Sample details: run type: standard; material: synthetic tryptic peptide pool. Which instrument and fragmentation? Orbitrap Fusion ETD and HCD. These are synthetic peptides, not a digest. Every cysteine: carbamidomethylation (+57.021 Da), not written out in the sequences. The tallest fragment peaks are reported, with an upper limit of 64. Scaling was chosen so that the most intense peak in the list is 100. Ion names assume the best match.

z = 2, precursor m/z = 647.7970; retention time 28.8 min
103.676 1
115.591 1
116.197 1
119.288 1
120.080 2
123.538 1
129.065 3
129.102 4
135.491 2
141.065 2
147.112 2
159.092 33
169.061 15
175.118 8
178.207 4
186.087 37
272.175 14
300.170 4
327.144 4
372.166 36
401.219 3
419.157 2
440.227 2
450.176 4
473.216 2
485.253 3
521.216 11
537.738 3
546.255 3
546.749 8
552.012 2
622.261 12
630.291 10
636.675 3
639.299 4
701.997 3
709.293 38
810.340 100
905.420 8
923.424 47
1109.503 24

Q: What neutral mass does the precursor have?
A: The expression (m/z − 1.00728) × 2 evaluates to 1293.579 Da.

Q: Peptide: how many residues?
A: Peptide length = 11 residues.

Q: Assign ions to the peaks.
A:
| m/z | ion |
|---|---|
| 175.12 | y1 +R |
| 450.18 | y3 +CD |
| 521.22 | y4 +A |
| 622.26 | y5 +T |
| 709.29 | y6 +S |
| 810.34 | y7 +T |
| 923.42 | y8 +L |
| 1109.50 | y9 +W |
| 186.09 | b2 +GQ |
| 372.17 | b3 +W |
| 485.25 | b4 +L |
| 905.42 | y8-18 |
| 546.26 | y9-18^2 |
| 169.06 | b2-17 |
| 272.18 | int. WL-28 |
| 300.17 | int. WL |
| 401.22 | int. WLT |
| 159.09 | Imm-W |

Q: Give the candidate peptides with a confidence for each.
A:
#1 GQWLTSTACDR [99%]

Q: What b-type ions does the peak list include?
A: b2, b3 and b4.